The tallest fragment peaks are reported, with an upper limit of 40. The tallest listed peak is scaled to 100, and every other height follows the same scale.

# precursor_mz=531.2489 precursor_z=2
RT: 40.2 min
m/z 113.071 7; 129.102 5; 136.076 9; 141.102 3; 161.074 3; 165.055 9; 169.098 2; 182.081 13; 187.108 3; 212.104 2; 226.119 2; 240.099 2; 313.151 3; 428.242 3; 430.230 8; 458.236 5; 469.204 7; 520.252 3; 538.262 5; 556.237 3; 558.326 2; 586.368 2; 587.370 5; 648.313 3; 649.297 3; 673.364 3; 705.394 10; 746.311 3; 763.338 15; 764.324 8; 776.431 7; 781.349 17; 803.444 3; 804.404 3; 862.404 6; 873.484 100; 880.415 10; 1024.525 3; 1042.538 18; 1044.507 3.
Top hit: QPSPQQDVY (prob. 0.99)
Elemental formula: C46H68N12O17; Calculated monoisotopic mass: 1060.4825 Da; Precursor error: +0.7 ppm; Explained intensity: 32%; Bonds covered: 5 of 8; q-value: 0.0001; Stretches of unproven order: Q1-P2, P4-Q5, Q6-D7
Assignments:
781.349,b7
763.338,b7-H2O
182.081,y1
880.415,b8
136.076,Y immonium
764.324,b7-NH3
469.204,int(PQQD)
862.404,b8-H2O
538.262,b5
648.313,b6-H2O
649.297,b6-NH3
520.252,b5-H2O
313.151,b3
226.119,b2

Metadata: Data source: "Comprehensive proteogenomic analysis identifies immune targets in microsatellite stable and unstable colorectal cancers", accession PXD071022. The sample was obtained from Homo sapiens. Sample details: material: primary tumor tissue (sigmoid colon); clinical group: colon adenocarcinoma; extract: HLA class I peptides (W6/32 immunoprecipitation). The samples were not digested with a protease. Source instrument: Orbitrap Ascend.